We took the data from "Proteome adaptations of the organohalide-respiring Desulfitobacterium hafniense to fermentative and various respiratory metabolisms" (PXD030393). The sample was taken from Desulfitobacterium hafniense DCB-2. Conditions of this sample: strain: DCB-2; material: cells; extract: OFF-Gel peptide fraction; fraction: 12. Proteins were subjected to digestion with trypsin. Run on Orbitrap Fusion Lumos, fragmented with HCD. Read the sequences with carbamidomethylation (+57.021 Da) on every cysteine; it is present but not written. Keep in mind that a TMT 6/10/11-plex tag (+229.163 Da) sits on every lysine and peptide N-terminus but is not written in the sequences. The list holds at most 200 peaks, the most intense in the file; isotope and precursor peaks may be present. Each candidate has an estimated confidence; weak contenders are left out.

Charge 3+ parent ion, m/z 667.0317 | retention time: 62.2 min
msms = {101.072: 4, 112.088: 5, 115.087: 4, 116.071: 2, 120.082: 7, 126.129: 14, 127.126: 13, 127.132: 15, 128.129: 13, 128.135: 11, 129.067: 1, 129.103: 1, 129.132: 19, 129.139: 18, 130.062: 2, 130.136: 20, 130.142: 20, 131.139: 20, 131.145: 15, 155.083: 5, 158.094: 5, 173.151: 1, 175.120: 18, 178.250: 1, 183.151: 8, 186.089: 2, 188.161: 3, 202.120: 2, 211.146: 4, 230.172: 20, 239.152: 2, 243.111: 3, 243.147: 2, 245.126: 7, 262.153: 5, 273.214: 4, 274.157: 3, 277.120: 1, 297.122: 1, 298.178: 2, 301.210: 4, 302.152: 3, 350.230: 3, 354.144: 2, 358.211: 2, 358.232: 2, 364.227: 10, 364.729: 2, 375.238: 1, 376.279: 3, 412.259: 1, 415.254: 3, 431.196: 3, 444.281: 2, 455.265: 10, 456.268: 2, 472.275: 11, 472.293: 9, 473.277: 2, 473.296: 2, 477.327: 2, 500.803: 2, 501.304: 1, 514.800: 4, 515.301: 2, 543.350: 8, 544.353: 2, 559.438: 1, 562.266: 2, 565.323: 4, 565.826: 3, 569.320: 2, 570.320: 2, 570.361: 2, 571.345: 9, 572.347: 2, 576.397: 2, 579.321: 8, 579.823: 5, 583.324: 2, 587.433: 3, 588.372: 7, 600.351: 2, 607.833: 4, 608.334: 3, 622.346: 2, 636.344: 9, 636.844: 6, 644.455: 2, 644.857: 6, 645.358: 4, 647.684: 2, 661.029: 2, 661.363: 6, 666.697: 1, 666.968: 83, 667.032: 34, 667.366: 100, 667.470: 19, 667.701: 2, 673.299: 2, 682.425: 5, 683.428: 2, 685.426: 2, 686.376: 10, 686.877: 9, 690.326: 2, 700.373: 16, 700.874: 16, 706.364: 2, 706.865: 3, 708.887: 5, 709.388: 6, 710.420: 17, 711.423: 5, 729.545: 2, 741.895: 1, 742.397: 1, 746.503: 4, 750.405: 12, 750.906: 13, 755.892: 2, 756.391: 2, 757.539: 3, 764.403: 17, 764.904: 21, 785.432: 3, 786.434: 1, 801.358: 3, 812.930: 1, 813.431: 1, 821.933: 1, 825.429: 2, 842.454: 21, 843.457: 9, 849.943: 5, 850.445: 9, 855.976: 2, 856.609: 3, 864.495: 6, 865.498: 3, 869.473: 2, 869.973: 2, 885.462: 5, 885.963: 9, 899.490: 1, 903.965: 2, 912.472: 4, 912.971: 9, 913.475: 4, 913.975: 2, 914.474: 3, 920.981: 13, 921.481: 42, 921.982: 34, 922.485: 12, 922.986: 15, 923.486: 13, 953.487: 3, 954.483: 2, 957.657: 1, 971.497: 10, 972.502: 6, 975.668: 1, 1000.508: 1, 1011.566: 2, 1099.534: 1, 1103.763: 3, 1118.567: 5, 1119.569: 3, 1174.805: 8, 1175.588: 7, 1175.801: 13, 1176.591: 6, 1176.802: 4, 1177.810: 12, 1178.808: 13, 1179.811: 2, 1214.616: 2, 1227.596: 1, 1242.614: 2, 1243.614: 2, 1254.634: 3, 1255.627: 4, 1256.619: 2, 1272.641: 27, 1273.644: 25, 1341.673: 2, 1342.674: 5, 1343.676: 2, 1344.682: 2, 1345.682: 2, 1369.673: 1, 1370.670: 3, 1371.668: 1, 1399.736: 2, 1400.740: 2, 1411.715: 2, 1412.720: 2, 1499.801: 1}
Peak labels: 175.120 y1, 262.153 y2, 375.238 y3, 472.293 y4, 600.351 y5, 785.432 y7, 842.454 y8, 971.497 y9, 1118.567 y10, 1175.588 y11, 1272.641 y12, 849.943 y17 2+, 301.210 b1, 358.232 b2, 415.254 b3, 472.275 b4, 571.345 b5, 364.227 b6 2+, 514.800 b9 2+, 579.321 b10 2+, 607.833 b11 2+, 636.344 b12 2+, 1399.736 b13, 700.373 b13 2+, 764.403 b14 2+, 812.930 b15 2+, 869.473 b16 2+, 158.094 y1-NH3, 245.126 y2-NH3, 358.211 y3-NH3, 455.265 y4-NH3, 583.324 y5-NH3, 825.429 y8-NH3, 953.487 y9-H2O, 1255.627 y12-NH3, 1411.715 y13-NH3, 706.364 y13-NH3 2+, 710.420 b6-NH3, 864.495 b8-NH3, 1011.566 b9-NH3, 570.320 b10-H2O 2+, 755.892 b14-NH3 2+, 273.214 a1, 444.281 a4, 543.350 a5, 661.029 prec-H2O 3+, 661.363 prec-NH3 3+, 667.032 prec 3+, 155.083 int PG, 183.151 int PL-CO, 186.089 int GQ, 211.146 int PL, 243.111 int GGQ, 277.120 int FE, 298.178 int PLS, 302.152 int PGF, 431.196 int PGFE, 101.072 imm(Q), 112.088 imm(R-NH3), 120.082 imm(F), 230.172 intact tag, 126.129 reporter ion, 127.126 reporter ion, 127.132 reporter ion, 128.129 reporter ion, 128.135 reporter ion, 129.132 reporter ion, 129.139 reporter ion, 130.136 reporter ion, 130.142 reporter ion, 131.139 reporter ion, 131.145 reporter ion, 364.729 b6 2+ 13C, 456.268 y4-NH3 13C, 473.277 b4 13C, 473.296 y4 13C, 515.301 b9 2+ 13C, 544.353 a5 13C, 572.347 b5 13C, 579.823 b10 2+ 13C, 608.334 b11 2+ 13C, 636.844 b12 2+ 13C, 700.874 b13 2+ 13C, 706.865 y13-NH3 2+ 13C, 711.423 b6-NH3 13C, 756.391 b14-NH3 2+ 13C, 764.904 b14 2+ 13C, 786.434 y7 13C, 813.431 b15 2+ 13C, 843.457 y8 13C, 850.445 y17 2+ 13C, 865.498 b8-NH3 13C, 869.973 b16 2+ 13C, 954.483 y9-H2O 13C, 972.502 y9 13C, 1119.569 y10 13C, 1176.591 y11 13C, 1273.644 y12 13C, 1400.740 b13 13C, 1412.720 y13-NH3 13C
Top hit: AGGGVRPGFEGGQQPLSR (confident, 99%)
Calculated monoisotopic mass: 1998.0598 Da; Backbone bonds with an ion: 17 of 17; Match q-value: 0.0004; Source protein: Large ribosomal subunit protein uL15 (rplO, B8G1Y5); Position in protein: 42-59; Organism: Desulfitobacterium hafniense; Neutral mass: 1998.073 Da; Residues whose order the peaks leave open: none